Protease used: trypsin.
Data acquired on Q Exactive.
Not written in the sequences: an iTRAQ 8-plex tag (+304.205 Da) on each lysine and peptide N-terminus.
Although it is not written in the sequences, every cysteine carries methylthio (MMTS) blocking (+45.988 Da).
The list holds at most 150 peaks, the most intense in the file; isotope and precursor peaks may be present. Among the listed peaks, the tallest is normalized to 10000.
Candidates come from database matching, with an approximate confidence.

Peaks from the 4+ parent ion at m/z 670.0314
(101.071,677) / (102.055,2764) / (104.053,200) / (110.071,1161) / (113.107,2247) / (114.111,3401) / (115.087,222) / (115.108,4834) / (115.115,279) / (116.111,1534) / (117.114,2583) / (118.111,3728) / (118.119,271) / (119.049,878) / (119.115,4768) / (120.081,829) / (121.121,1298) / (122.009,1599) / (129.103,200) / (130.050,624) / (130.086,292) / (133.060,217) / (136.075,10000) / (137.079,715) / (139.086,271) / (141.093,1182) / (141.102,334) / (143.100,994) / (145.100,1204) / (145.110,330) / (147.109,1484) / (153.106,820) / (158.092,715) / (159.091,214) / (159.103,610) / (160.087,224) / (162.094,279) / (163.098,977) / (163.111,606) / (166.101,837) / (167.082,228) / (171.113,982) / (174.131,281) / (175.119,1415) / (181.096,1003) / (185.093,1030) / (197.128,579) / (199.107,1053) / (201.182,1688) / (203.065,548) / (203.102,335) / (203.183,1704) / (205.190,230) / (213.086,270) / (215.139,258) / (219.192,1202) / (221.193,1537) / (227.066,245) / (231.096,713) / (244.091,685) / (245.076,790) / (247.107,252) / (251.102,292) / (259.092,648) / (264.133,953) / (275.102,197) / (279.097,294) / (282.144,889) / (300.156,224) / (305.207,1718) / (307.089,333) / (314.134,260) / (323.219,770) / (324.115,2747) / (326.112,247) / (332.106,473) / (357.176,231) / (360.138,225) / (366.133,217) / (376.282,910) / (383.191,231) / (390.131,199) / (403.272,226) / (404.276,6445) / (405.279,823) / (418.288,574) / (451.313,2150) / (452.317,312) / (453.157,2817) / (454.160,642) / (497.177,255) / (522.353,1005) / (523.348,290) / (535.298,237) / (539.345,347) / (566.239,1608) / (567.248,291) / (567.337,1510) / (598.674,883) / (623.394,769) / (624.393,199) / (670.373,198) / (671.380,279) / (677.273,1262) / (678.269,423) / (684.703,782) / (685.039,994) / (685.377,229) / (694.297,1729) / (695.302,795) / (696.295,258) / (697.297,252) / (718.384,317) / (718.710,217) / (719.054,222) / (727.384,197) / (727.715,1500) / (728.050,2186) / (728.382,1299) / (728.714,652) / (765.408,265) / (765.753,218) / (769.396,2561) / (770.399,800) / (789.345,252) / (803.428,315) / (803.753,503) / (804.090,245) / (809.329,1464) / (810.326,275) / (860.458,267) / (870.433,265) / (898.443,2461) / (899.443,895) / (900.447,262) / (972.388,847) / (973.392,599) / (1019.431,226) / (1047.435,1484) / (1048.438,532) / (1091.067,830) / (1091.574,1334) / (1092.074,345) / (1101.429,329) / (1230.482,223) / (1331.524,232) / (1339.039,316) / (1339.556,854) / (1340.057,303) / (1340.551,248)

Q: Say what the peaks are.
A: 101.071 [immonium Q], 102.055 [immonium E], 113.107 [reporter ion], 114.111 [reporter ion], 115.108 [reporter ion], 115.115 [reporter ion], 116.111 [reporter ion], 117.114 [reporter ion], 118.111 [reporter ion], 118.119 [reporter ion], 119.115 [reporter ion], 121.121 [reporter ion], 136.075 [immonium Y], 137.079 [immonium Y 13C], 158.092 [y1-NH3], 171.113 [internal-PT-CO], 175.119 [y1], 181.096 [internal-PT-H2O], 185.093 [internal-TT-H2O], 199.107 [internal-PT], 203.065 [internal-SD], 203.102 [internal-TT], 213.086 [internal-TE-H2O], 227.066 [internal-DE-H2O], 231.096 [internal-TE], 244.091 [internal-DQ], 245.076 [internal-DE], 251.102 [internal-YS], 259.092 [internal-EE], 279.097 [internal-YD], 282.144 [internal-PTT-H2O], 300.156 [internal-PTT], 307.089 [y2-NH3], 324.115 [y2], 332.106 [internal-SDE], 357.176 [internal-DQI], 360.138 [internal-TEE], 376.282 [a1], 404.276 [b1], 405.279 [b1 13C], 453.157 [y3], 454.160 [y3 13C], 539.345 [a2], 566.239 [y4], 567.337 [b2], 677.273 [y5-NH3], 694.297 [y5], 695.302 [y5 13C], 769.396 [b4], 770.399 [b4 13C], 809.329 [y6], 810.326 [y6 13C], 898.443 [b5], 899.443 [b5 13C], 900.447 [b5 13C2], 972.388 [y7], 973.392 [y7 13C], 1047.435 [b6], 1048.438 [b6 13C], 1101.429 [y8], 1230.482 [y9], 1331.524 [y10]

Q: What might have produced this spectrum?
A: VYSDECPTTTEEYDQIECR (prob. 99%)

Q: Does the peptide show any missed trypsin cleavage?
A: It has none.